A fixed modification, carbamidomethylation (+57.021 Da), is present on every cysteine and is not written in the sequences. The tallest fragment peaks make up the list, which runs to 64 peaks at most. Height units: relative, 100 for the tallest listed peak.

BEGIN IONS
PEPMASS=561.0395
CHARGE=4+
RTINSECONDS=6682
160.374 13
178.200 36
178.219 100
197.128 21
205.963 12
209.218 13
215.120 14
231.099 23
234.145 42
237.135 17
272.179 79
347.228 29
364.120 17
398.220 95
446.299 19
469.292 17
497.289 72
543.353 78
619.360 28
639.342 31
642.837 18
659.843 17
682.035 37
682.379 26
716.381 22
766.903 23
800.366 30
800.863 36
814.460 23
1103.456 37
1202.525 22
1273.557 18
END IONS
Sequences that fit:
1. FLHVPDTFEGHFDGVPVISK 0.99
Monoisotopic mass: 2240.1266 Da
Precursor error: +1.0 ppm
Explained intensity: 56%
Cleavages seen: 10 of 19
Order taken from the database: F1-H3, P5-D6, T7-F8, E9-F12, D13-G14, S19-K20
Fragment matches: y2 +SK (234.145); y3 +I (347.228); y4 +V (446.299); y5 +P (543.353); y5²⁺ (272.179); y8 +DGV (814.460); y12²⁺ (642.837); y14²⁺ +TF (766.903); b3 +FLH (398.220); b4 +V (497.289); b14²⁺ (800.366); a4 (469.292); int VP (197.128); int HV (237.135); b14²⁺ isotope (800.863)

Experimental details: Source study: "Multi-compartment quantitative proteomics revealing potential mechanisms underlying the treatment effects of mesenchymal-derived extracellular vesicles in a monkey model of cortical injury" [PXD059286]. Origin (species): Macaca mulatta. Sample conditions: material: depleted plasma; health: cortical injury of primary motor cortex; time: 14 days after injury (before second infusion). Digestion of the proteins employed trypsin. Instrument = Orbitrap Fusion Lumos; fragmentation = HCD.